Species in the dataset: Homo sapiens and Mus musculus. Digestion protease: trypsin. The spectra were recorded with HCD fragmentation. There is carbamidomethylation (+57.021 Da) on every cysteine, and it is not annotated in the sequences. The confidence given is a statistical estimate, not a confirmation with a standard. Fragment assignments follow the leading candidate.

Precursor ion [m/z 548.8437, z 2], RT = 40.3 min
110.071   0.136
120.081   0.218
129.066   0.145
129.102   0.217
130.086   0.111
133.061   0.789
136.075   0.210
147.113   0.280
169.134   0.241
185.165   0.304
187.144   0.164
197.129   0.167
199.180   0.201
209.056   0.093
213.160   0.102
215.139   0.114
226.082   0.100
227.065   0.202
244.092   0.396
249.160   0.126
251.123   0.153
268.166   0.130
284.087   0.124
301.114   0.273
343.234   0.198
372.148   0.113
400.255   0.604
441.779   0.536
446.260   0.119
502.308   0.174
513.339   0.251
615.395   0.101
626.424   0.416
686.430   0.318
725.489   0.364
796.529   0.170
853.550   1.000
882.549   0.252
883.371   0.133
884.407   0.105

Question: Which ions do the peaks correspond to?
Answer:
| m/z | ion |
|---|---|
| 147.113 | y1 |
| 502.308 | y5 |
| 615.395 | y6 |
| 686.430 | y7 |
| 882.549 | y9 |
| 441.779 | y9²⁺ |
| 215.139 | b2 |
| 129.102 | y1-H2O |
| 130.086 | y1-NH3 |
| 197.129 | b2-H2O |
| 187.144 | a2 |
| 268.166 | internal-PVA |

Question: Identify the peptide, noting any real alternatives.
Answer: LTPVAIAAGRK
ID confidence: 0.99
Could also be: none

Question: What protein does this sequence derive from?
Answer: Glutathione reductase, mitochondrial (GSR, P00390, Homo sapiens), residues 382 to 392 (shared; other genes: 1).

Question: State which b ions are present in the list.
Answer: b2.